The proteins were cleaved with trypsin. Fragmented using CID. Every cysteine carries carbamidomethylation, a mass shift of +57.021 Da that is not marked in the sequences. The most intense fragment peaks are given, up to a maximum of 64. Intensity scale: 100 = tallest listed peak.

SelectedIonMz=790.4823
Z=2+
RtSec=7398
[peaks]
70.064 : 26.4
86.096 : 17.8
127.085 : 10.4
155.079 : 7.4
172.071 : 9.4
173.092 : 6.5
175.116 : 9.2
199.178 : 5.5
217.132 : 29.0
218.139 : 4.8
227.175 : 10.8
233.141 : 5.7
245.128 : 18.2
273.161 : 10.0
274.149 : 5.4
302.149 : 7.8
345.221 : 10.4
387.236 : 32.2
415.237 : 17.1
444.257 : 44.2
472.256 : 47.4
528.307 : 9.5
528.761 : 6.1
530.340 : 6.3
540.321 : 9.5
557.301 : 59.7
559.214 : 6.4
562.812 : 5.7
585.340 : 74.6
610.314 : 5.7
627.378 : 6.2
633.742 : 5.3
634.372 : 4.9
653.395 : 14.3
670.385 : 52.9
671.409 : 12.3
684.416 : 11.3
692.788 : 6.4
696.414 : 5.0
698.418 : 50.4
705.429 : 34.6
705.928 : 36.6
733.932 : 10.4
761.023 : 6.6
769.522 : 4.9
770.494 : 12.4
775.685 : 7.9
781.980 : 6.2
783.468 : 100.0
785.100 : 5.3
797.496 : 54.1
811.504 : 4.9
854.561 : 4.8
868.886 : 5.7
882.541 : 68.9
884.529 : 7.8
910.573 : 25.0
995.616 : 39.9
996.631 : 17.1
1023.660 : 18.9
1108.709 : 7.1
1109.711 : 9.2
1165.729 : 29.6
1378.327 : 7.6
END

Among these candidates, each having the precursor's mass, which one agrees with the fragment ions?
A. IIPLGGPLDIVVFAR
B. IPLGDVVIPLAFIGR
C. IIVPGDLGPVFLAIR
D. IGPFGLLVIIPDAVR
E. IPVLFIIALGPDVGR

Answer: D, IGPFGLLVIIPDAVR. Tally of matched b and y ions: 3 for A, 4 for B, 3 for C, 18 for D and 2 for E.

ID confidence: 0.99
Matched peaks: y1 +R = 175.116, y3 +AV = 345.221, y5 +PD = 557.301, y6 +I = 670.385, y7 +I = 783.468, y8 +V = 882.541, y9 +L = 995.616, y10 +L = 1108.709, y11 +G = 1165.729, y13(2+) +PF = 705.429, y14(2+) +G = 733.932, b4 = 415.237, b5 +G = 472.256, b6 +L = 585.340, b7 +L = 698.418, b8 +V = 797.496, b9 +I = 910.573, b10 +I = 1023.660, y13-H2O(2+) = 696.414, a4 = 387.236, a5 = 444.257, parent-NH3(2+) = 781.980, internal PF-CO = 217.132, internal LL = 227.175, internal PF = 245.128, internal GPF = 302.149, Imm-P = 70.064, Imm-L/I = 86.096, y13(2+) isotope = 705.928, y10 isotope = 1109.711